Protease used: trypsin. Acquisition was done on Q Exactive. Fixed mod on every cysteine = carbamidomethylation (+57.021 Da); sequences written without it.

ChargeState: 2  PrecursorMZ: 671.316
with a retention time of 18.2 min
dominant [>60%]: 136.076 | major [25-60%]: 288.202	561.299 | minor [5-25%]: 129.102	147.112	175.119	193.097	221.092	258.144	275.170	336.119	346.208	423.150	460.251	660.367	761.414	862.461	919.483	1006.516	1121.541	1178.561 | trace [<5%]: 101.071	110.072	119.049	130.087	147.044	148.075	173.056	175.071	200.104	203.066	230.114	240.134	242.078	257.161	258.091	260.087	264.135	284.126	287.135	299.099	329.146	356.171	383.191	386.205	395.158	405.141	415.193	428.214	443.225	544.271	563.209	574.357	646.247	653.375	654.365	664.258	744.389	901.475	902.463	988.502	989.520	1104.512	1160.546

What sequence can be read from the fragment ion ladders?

A precursor at m/z 671.316 with charge 2+ means a neutral mass of 1340.617 Da.

Start at 19.018 (water plus a proton) and follow the y series from the C-terminus:
y1 147.112: +128.094 = K
y2 275.170: +128.058 = Q
y3 346.208: +71.038 = A
y4 460.251: +114.043 = N
y5 561.299: +101.048 = T
y6 660.367: +99.068 = V
y7 761.414: +101.047 = T
y8 862.461: +101.047 = T
y9 919.483: +57.022 = G
y10 1006.516: +87.033 = S
y11 1121.541: +115.025 = D
y12 1178.561: +57.020 = G
MH+ minus the last y ion: 163.06 = Y

b ladder, starting at 1.007 for a proton, read from the N-terminus:
b2 221.092: +220.085 = a gap that fits G + Y (order open)
b3 336.119: +115.027 = D
b4 423.150: +87.031 = S

The spectrum is assigned to YGDSGTTVTNAQK, calculated mass 1340.621 Da.

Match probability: 99%
Peak assignments:
immonium Q	101.071
y1-H2O	129.102
y1-NH3	130.087
immonium Y	136.076
y1	147.112
int. GD	173.056
int. DS-CO	175.071
a2	193.097
int. AQ	200.104
int. DS	203.066
b2	221.092
int. GDS-H2O	242.078
y2-H2O	257.161
y2-NH3	258.144
int. GDS	260.087
y2	275.170
int. TNA	287.135
b3	336.119
y3	346.208
int. VTNA	386.205
a4	395.158
b4-H2O	405.141
int. TNAQ	415.193
b4	423.150
y4-NH3	443.225
y4	460.251
y5-NH3	544.271
y5	561.299
b6-H2O	563.209
y6	660.367
b7-H2O	664.258
y7-NH3	744.389
y7	761.414
y8	862.461
y9-H2O	901.475
y9-NH3	902.463
y9	919.483
y10-H2O	988.502
y10	1006.516
y11-NH3	1104.512
y11	1121.541
y12-H2O	1160.546
y12	1178.561